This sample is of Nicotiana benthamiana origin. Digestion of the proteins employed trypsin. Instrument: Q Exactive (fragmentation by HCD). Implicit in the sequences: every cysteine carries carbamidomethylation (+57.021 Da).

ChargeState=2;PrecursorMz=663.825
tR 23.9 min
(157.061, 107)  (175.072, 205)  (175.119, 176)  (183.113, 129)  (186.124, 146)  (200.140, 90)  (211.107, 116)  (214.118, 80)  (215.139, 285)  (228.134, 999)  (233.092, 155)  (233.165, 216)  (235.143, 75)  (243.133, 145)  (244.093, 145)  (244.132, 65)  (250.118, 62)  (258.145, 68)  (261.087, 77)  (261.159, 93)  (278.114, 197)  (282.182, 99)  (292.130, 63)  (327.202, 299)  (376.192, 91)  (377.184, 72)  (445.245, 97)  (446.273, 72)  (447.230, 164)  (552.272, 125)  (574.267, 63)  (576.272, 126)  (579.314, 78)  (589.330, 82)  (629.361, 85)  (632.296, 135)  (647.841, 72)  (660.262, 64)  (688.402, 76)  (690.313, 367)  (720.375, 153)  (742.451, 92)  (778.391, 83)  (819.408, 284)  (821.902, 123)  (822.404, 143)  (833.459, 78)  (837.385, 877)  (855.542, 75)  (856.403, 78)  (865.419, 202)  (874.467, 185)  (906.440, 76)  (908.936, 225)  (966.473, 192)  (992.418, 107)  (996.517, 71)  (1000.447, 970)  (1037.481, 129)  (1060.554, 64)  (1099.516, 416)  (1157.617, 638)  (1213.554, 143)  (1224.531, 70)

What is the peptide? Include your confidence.
INVYFNEASGGR
Conf.: 0.99

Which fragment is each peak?
y1 (175.119), y4 (376.192), y5 (447.230), y6 (576.272), y7 (690.313), y8 (837.385), y9 (1000.447), y10 (1099.516), y11 (1213.554), b2 (228.134), b3 (327.202), b2-NH3 (211.107), a2 (200.140), internal-NV-CO (186.124), internal-NV (214.118), internal-NE (244.093), internal-NVY (377.184)

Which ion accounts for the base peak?
The m/z 228.134 peak is b2, meaning the first 2 residues (IN), charge 1+.

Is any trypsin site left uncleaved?
It has none.

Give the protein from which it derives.
Tubulin beta chain (LOC104210380, A0A1U7UXV3, Nicotiana sylvestris), residues 50 to 61.